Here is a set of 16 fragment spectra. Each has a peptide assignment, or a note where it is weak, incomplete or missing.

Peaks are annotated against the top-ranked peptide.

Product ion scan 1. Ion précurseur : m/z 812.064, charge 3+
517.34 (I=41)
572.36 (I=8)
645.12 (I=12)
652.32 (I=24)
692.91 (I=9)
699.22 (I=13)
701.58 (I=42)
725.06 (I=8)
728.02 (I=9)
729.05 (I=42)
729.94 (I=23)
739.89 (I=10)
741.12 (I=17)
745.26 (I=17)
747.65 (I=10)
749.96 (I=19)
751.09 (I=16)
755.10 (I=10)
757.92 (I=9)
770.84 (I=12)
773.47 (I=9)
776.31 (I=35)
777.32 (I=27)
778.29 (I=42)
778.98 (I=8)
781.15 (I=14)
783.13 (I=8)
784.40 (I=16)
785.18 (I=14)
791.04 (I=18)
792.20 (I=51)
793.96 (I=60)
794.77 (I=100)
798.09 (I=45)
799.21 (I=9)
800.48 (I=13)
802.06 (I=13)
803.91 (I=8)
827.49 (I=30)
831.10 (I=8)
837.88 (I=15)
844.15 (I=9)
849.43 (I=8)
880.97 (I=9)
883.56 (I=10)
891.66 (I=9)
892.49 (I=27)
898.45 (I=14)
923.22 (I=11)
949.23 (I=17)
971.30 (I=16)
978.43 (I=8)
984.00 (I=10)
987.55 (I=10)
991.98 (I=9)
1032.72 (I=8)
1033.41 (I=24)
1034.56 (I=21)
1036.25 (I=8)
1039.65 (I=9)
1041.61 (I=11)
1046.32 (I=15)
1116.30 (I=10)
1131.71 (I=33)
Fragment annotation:
517.34: y10^2
645.12: b11^2
652.32: y6 or b5
701.58: b12^2
729.05: y14^2
749.96: b13^2
849.43: a7
949.23: y18^2
978.43: b8
1033.41: y10
Hits:
#1 NEFFNPQTPVNIPVQGFSN[+0.9840]GAR (confidence 50%)
#2 NEFFNPQTPVNIPVQ[+0.9840]GFSNGAR (confidence 10%)
The doubt is over which residue is modified.

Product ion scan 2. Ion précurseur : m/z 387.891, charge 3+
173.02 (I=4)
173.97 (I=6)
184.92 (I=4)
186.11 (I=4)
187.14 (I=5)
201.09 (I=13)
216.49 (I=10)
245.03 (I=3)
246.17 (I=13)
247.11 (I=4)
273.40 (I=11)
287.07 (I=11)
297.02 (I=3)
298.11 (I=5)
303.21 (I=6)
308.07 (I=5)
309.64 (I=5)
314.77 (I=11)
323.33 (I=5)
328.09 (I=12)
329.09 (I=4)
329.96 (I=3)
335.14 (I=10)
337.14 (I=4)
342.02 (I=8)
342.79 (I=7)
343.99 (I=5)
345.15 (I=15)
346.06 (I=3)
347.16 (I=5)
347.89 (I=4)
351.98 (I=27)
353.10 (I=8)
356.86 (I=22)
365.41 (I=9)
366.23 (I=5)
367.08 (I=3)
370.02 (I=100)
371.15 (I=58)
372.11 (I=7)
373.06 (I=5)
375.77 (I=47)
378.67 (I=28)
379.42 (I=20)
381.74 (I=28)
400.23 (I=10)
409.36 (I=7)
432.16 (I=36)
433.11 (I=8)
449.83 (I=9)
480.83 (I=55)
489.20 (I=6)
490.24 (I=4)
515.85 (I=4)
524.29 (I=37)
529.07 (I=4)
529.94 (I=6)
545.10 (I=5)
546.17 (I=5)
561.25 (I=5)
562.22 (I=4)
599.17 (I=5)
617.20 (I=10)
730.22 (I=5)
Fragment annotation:
246.17: y2
273.40: b5^2
303.21: b3
356.86: y6-H2O^2
432.16: b4
433.11: b4 13C
449.83: b8-H2O^2
480.83: y8^2
489.20: y4
524.29: y9^2
545.10: b5
617.20: y5
Hits:
#1 NSTQ[+0.9840]LKSRVK (confidence 95%)
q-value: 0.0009 | From protein: Pericentriolar material 1 protein (PCM1, Q15154) | Residues: 1303-1312 | Species: Homo sapiens

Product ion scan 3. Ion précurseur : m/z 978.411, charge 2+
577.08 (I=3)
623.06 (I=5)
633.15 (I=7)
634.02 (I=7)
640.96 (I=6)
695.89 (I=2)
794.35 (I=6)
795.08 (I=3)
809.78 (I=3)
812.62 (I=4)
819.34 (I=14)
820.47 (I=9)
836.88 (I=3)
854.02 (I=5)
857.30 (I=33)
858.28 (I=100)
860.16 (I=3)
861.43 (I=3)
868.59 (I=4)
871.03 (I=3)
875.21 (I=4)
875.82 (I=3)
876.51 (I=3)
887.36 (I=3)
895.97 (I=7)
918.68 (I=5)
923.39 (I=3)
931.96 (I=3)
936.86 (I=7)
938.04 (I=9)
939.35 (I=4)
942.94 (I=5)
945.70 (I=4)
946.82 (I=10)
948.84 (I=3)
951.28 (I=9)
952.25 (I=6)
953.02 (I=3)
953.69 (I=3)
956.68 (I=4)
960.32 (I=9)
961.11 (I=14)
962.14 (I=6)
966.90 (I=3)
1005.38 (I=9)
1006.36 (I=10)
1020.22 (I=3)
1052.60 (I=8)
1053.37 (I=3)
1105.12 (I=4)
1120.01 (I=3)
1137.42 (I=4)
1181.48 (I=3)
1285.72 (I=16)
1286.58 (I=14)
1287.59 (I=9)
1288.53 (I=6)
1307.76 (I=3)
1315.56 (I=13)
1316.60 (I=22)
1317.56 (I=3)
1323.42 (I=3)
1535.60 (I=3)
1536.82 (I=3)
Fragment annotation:
623.06: b6-H2O
633.15: y6
819.34: y8
820.47: y8 13C
861.43: y17^2
951.28: b9
952.25: b9 13C
1005.38: y10
1020.22: b10-H2O
1137.42: b11
1315.56: y13
1323.42: b13
1535.60: y15
Hits:
#1 M[+15.9949]SGEC[+45.9877]APNVSVSVSTSHTT (confidence 90%)
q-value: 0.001 | From protein: Keratin, type II cytoskeletal 1 (KRT1, P04264) | Residues: 493-511 | Species: Homo sapiens | Peptide ends: one end was not made by the enzyme

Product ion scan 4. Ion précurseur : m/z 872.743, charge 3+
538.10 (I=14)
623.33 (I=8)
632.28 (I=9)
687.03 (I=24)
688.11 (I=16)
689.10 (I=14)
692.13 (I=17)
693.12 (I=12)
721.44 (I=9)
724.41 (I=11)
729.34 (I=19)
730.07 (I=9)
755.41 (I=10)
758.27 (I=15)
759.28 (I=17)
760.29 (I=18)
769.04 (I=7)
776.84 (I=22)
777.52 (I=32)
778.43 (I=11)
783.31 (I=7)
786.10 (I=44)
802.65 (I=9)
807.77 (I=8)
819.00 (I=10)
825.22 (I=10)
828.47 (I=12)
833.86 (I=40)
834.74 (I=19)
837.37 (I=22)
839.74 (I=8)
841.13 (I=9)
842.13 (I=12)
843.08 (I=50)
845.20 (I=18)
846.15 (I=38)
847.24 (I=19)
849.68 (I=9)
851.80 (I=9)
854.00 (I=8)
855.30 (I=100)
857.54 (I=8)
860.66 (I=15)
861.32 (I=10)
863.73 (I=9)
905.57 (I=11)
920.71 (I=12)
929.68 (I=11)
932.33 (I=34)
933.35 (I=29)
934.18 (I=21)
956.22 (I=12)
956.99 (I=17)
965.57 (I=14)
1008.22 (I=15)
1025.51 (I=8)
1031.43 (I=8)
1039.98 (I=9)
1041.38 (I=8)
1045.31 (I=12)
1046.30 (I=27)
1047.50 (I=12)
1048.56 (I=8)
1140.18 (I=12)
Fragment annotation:
538.10: y4
687.03: y5
729.34: b14^2
758.27: y6
786.10: b15^2
845.20: y7
846.15: y15^2
929.68: b18^2
932.33: y8
1045.31: y9
Hits:
#1 LLTSHTGNTSNSEDILSSAC[+45.9877]YTVR picked at isotope +1 (confidence 85%)
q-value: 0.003 | From protein: Plakophilin-1 (PKP1, Q13835) | Residues: 643-666 | Species: Homo sapiens

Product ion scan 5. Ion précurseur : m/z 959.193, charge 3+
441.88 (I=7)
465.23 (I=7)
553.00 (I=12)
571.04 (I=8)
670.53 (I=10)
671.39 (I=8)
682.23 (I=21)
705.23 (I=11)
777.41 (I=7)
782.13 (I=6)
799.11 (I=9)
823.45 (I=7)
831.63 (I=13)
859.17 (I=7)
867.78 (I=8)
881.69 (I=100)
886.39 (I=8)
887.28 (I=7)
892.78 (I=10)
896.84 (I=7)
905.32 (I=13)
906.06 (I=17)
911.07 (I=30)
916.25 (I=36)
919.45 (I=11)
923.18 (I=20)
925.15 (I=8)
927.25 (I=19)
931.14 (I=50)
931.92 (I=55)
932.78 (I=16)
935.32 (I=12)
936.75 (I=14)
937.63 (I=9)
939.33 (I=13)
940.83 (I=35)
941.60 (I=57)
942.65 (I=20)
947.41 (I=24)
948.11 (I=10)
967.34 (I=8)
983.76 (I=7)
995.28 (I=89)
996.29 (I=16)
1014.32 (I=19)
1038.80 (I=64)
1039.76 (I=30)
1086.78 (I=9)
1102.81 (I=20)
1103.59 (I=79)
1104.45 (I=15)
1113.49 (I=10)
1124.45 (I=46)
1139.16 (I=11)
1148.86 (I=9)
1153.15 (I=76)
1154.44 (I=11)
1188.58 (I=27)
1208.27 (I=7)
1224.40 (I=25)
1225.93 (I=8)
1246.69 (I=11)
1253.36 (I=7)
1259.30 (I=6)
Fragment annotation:
670.53: y6 or b7
823.45: y8-NH3
881.69: y18^2
886.39: b9
916.25: y29^3
931.14: y19^2
995.28: y21^2
1014.32: b11
1038.80: y22^2
1113.49: b12
1153.15: y24^2
1188.58: y25^2
1259.30: y27^2
Hits:
#1 EDLAAAVESGAVPVEAVQAGAVVALNPAKK picked at isotope +1 (confidence 65%)
#2 EDLAAAVESGAVPVEAVQAGAVVALN[+0.9840]PAKK (confidence 25%)
A deamidated peptide is hard to tell from a heavier isotope of the unmodified one.
From protein: Branchpoint-bridging protein (sfa-1, G5EF97) | Residues: 159-188 | Species: Caenorhabditis elegans

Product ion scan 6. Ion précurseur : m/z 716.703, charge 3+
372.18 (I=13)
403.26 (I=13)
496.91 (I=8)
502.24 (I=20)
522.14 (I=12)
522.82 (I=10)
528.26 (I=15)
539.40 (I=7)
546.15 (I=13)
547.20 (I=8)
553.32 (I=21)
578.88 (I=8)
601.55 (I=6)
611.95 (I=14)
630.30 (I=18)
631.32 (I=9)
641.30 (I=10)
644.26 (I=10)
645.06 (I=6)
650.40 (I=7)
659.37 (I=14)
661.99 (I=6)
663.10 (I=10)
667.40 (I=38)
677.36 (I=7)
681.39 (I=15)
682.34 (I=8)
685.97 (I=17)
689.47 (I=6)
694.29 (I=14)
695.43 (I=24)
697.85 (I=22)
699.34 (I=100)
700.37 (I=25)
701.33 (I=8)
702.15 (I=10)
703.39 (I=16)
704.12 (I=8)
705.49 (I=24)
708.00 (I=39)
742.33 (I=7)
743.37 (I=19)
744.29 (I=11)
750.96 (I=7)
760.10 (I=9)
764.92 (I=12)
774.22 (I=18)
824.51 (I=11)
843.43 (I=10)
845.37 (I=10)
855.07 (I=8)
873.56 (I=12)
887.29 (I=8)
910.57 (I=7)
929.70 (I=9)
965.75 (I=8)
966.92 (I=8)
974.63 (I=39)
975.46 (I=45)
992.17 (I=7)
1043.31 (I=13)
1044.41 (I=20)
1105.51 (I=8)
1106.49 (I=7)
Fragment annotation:
403.26: y3
496.91: b8^2
502.24: y4
522.14: y9^2
553.32: b9^2
578.88: y10^2
630.30: y5
631.32: y5 13C
703.39: b12^2
743.37: y6
744.29: y6 13C
750.96: b13-H2O^2
760.10: b13^2
845.37: b7-H2O
873.56: b15^2
974.63: y16^2
975.46: b8-NH3
1043.31: y9
1105.51: b9
Hits:
#1 TVEQYKNELN[+0.9840]GQLQVLDR (confidence 85%)
#2 TVEQYKNELNGQ[+0.9840]LQVLDR (confidence 10%)
The doubt is over which residue is modified.
From protein: Probable elongation factor 1-gamma (eef-1G, P54412) | Residues: 105-122 | Species: Caenorhabditis elegans

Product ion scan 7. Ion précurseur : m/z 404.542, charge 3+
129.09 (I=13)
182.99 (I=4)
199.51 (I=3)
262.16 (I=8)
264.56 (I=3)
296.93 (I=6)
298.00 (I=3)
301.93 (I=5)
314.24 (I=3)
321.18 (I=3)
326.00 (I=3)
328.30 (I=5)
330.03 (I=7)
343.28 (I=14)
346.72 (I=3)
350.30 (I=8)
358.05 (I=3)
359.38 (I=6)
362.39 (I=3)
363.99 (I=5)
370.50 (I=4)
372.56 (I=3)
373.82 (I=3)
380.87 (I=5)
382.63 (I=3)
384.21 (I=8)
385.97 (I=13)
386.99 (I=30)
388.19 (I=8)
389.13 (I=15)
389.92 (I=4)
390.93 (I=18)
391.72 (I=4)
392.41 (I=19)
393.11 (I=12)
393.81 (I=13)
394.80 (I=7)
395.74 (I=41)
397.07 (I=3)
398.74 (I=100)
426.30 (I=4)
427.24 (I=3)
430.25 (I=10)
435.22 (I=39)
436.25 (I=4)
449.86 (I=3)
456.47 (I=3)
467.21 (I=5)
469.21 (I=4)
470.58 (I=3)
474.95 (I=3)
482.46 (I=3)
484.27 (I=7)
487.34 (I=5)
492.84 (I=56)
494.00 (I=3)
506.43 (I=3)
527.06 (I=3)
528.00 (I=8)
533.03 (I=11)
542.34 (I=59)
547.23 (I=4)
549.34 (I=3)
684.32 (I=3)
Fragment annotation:
262.16: y2
390.93: y3
398.74: prec-H2O^3
435.22: y8^2
492.84: y9^2
528.00: y4
542.34: y10^2
684.32: b7
Hits:
#1 KVN[+0.9840]GGNLHESR (confidence 98%)
From protein: T-complex protein 1 subunit eta (cct-7, Q9TZS5) | Residues: 197-207 | Species: Caenorhabditis elegans

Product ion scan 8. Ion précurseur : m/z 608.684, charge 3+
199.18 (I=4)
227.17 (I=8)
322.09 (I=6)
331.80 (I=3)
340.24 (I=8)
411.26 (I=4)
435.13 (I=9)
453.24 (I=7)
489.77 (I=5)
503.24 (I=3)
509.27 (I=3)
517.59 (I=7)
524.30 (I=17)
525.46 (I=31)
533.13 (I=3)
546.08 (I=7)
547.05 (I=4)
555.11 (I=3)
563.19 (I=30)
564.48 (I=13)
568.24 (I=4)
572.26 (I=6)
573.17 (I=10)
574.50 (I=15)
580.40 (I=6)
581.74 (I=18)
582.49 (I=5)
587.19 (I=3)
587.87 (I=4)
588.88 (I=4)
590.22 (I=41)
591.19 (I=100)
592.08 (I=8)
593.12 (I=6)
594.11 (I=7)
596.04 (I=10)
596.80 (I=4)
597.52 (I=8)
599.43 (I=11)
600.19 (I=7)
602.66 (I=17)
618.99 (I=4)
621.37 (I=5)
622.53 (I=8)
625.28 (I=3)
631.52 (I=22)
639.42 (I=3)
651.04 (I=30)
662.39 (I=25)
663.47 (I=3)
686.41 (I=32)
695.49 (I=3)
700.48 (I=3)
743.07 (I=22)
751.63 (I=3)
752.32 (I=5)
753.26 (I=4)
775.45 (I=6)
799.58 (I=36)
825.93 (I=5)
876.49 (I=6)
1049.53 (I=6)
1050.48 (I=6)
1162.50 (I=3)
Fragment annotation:
199.18: a2
227.17: b2
322.09: y2
340.24: b3
435.13: y3
453.24: b4
489.77: b10^2
524.30: b5
525.46: b11^2
563.19: y4
581.74: b12^2
602.66: prec-H2O^3
621.37: b6-H2O
631.52: b13^2
639.42: b6
651.04: y12^2
662.39: y5
663.47: y5 13C
686.41: y13^2
695.49: b14^2
743.07: y14^2 or b15-H2O^2
775.45: y6
799.58: y15^2
1049.53: b11
1162.50: b12
Hits:
#1 LIILAN[+0.9840]GGPQALVQIM[+15.9949]R (confidence 98%)
From protein: Junction plakoglobin (JUP, P14923) | Residues: 304-320 | Species: Homo sapiens

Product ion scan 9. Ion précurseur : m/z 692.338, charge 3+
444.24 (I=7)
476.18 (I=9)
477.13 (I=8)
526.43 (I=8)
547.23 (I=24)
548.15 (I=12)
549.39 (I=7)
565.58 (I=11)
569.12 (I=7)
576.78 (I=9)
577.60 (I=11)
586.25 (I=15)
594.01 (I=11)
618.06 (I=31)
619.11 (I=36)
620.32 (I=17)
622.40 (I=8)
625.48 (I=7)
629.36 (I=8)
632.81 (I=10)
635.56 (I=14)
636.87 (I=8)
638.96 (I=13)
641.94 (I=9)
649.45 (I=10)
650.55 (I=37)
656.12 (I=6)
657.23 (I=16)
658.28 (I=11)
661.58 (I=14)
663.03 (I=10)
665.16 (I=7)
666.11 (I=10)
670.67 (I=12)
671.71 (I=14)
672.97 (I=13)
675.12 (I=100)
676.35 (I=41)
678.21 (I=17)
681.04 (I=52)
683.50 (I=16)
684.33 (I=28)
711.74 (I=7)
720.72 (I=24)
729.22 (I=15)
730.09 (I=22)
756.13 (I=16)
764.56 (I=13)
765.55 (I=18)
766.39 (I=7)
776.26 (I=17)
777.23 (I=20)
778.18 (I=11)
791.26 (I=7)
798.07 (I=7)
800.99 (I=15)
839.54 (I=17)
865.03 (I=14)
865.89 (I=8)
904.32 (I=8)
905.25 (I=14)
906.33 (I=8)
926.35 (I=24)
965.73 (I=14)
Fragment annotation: none
Hits: no confident match

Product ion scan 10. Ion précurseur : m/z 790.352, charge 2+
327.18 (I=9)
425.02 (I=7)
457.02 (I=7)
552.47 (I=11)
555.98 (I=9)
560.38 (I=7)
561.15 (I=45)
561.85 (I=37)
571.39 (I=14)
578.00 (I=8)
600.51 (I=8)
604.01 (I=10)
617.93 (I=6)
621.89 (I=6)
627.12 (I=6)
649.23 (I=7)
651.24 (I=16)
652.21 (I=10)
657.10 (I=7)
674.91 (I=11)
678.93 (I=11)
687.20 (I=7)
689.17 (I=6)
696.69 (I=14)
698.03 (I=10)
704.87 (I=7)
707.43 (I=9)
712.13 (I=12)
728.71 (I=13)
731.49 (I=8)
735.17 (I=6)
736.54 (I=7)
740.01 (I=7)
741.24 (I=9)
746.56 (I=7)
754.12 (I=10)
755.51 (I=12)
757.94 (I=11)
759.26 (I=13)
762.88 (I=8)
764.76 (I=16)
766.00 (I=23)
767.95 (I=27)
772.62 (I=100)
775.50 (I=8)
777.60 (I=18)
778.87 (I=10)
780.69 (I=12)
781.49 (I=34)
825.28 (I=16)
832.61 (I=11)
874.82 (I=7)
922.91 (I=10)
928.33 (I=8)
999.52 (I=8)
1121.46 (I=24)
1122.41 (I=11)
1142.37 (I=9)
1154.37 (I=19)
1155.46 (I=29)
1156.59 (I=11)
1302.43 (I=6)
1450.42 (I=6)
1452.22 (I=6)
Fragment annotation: none
Hits: not identified

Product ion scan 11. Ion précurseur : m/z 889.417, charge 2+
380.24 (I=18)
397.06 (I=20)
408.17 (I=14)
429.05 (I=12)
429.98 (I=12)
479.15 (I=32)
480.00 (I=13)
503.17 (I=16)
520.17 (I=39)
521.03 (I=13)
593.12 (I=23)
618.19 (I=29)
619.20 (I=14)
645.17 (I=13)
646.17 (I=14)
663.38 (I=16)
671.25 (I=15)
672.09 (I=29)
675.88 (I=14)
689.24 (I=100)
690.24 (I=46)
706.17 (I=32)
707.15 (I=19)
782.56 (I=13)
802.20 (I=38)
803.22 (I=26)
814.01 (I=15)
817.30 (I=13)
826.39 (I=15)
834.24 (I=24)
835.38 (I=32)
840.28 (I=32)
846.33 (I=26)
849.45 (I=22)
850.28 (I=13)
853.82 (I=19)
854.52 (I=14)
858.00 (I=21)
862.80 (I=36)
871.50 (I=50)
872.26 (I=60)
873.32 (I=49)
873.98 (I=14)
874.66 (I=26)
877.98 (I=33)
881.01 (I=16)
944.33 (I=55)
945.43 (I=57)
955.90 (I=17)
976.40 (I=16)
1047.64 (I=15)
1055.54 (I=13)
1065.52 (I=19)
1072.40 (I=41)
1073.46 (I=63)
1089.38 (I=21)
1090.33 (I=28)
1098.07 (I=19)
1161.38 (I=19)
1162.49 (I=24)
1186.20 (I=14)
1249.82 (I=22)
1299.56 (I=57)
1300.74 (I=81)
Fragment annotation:
503.17: y4
593.12: b5
618.19: y5
619.20: y5 13C
689.24: y6
690.24: y6 13C
706.17: b6
802.20: y7
817.30: b7-NH3
834.24: b7
873.32: y8
944.33: y9
976.40: b9
1072.40: y10
1089.38: b10
Hits:
#1 KQ[+0.9840]C[+45.9877]AN[+0.9840]LQAAIADAEQR (confidence 85%)
#2 KQ[+0.9840]C[+45.9877]ANLQ[+0.9840]AAIADAEQR (confidence 10%)
The doubt is over which residue is modified.

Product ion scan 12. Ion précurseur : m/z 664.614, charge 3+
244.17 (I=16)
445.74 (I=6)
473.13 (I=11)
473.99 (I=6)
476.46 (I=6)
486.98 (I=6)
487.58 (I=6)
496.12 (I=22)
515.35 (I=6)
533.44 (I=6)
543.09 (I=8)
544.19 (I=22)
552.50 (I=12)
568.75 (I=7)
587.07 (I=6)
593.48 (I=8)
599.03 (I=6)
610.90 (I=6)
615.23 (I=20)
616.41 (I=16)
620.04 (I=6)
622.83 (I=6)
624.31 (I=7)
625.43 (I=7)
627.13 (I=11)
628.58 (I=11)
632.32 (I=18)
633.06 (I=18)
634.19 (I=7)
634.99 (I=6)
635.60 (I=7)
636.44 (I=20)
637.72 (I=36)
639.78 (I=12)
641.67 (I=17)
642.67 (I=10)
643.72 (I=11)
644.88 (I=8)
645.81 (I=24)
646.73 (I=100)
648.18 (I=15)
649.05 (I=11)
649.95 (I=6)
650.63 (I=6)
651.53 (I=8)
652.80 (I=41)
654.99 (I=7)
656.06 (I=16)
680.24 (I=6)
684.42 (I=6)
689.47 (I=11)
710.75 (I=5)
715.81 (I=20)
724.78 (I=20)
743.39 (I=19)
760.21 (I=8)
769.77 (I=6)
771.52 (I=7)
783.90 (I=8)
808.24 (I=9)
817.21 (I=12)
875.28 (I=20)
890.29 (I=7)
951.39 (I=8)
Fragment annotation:
244.17: y2
445.74: y8^2
473.13: y4
496.12: y9^2
544.19: b4 or y5
615.23: b5 or y6
622.83: y12-H2O^2
689.47: y13^2 or b12^2
715.81: b13-H2O^2 or y14-H2O^2
724.78: b13^2 or y14^2
743.39: y7
760.21: b14^2
817.21: b15^2
Hits:
#1 C[+45.9877]EQHAN[+0.9840]GTITM[+15.9949]QAANDPK (confidence 65%)
#2 C[+45.9877]EQ[+0.9840]HANGTITM[+15.9949]QAANDPK (confidence 30%)
The doubt is over which residue is modified.

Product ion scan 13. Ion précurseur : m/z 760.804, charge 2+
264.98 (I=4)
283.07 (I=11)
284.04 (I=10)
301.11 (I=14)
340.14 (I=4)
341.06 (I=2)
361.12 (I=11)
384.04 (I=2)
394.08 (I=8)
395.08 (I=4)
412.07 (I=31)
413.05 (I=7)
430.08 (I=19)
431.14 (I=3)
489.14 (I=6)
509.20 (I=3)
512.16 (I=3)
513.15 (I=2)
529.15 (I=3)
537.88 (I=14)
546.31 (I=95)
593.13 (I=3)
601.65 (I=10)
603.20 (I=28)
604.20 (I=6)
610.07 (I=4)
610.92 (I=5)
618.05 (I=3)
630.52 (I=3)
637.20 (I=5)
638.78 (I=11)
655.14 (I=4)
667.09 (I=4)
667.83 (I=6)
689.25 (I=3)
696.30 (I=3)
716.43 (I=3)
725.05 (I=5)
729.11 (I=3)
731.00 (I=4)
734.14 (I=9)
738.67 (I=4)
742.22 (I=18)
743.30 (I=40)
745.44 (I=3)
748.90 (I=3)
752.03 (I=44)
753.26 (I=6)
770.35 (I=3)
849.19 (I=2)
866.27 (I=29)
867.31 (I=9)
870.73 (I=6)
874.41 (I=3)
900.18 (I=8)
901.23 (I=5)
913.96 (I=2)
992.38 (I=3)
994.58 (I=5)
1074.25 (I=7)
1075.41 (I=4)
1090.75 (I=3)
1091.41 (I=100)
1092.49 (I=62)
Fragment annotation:
361.12: y2
412.07: b4-H2O
430.08: b4
431.14: b4 13C
489.14: y3
509.20: b5-H2O
529.15: y4-NH3
546.31: y4 or y9^2
603.20: y5
604.20: y5 13C
637.20: b6-H2O
638.78: y11^2
655.14: b6
696.30: y12^2
752.03: prec-H2O^2
866.27: y7
867.31: y7 13C
900.18: b8-H2O
1091.41: y9
1092.49: y9 13C
Hits:
#1 EN[+0.9840]GQPQNC[+45.9877]GGQWR (confidence 75%)
#2 ENGQ[+0.9840]PQNC[+45.9877]GGQWR (confidence 25%)
The doubt is over which residue is modified.
From protein: Filaggrin-2 (FLG2, Q5D862) | Residues: 359-371 | Species: Homo sapiens

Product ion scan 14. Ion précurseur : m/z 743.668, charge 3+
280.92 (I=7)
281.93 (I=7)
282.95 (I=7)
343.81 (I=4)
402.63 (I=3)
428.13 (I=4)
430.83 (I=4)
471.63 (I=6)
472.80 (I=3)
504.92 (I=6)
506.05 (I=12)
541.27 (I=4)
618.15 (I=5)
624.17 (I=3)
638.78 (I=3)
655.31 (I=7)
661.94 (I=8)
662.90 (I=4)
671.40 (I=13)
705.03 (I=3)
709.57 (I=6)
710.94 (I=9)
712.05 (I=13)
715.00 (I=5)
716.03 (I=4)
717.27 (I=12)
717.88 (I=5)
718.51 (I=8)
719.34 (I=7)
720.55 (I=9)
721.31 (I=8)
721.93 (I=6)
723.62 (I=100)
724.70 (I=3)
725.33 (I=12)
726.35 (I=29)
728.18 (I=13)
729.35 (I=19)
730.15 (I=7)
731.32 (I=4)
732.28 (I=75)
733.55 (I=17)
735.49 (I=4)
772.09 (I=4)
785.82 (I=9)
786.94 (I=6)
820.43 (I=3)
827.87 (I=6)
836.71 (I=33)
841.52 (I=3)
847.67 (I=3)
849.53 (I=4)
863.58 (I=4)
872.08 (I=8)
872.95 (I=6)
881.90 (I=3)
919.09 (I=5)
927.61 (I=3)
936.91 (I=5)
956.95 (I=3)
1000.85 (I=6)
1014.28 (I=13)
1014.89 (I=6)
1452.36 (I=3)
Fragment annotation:
655.31: y6
671.40: y12^2
723.62: b13^2
785.82: y14^2
836.71: y15^2
872.08: y16^2
Hits:
#1 QTQEATNDQN[+0.9840]RGTETHGQGR (confidence 35%)
#2 QTQEATNDQ[+0.9840]NRGTETHGQGR (confidence 25%)
#3 QTQEATN[+0.9840]DQNRGTETHGQGR (confidence 25%)
The doubt is over which residue is modified.
From protein: Cornulin (CRNN, Q9UBG3) | Residues: 256-275 | Species: Homo sapiens

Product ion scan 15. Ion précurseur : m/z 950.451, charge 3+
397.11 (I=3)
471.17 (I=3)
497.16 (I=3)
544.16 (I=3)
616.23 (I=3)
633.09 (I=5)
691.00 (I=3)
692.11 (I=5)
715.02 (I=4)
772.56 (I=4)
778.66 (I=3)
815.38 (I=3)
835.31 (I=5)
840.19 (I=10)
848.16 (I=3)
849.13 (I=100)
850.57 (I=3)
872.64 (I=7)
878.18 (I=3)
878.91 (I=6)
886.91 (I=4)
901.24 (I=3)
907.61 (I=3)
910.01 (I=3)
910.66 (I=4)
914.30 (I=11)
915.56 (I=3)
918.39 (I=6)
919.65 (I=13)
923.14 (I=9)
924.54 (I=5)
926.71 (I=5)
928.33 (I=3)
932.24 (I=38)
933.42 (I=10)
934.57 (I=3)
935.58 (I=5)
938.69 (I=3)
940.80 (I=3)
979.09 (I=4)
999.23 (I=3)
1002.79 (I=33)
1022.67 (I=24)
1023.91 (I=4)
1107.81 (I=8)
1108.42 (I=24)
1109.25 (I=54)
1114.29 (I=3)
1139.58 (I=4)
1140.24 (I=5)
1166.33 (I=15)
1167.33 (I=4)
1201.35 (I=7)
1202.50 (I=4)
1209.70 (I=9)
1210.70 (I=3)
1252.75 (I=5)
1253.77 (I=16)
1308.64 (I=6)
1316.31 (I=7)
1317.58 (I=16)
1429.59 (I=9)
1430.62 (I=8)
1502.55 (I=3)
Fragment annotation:
616.23: b6-NH3
715.02: y13^2
914.30: a9
1002.79: y18^2
1109.25: y20^2
1166.33: y21^2
1253.77: y23^2
1317.58: y24^2
Hits:
#1 SQQSSDPDPNC[+47.9847]VDRPVEGYLAVAVVR (confidence 35%)

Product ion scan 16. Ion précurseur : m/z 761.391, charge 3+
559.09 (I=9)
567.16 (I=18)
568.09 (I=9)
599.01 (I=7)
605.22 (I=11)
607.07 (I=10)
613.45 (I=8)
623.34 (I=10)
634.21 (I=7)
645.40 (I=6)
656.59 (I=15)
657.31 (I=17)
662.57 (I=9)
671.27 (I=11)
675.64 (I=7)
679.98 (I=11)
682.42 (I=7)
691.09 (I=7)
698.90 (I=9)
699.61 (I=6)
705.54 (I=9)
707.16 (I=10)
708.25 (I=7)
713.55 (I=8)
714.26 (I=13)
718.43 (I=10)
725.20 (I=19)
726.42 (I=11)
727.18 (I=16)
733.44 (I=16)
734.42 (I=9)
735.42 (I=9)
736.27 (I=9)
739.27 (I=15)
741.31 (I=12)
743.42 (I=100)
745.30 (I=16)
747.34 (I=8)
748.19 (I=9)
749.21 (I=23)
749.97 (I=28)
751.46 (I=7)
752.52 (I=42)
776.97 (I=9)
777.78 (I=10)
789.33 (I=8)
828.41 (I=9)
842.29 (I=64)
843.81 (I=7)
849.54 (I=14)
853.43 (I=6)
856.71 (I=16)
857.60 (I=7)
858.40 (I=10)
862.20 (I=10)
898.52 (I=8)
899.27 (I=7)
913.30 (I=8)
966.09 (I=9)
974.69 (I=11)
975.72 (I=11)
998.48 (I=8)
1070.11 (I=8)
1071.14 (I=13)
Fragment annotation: none
Hits: no reliable match

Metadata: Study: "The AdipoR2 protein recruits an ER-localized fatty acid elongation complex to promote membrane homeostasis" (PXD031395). The study covers Caenorhabditis elegans and Homo sapiens. Sample details: material: whole worms; extract: anti-HA immunoprecipitate; method: Orbitrap Fusion, CID ion trap. Proteins were subjected to digestion with trypsin. Frag. method: CID. Expect fragment mass errors of up to 0.5 m/z.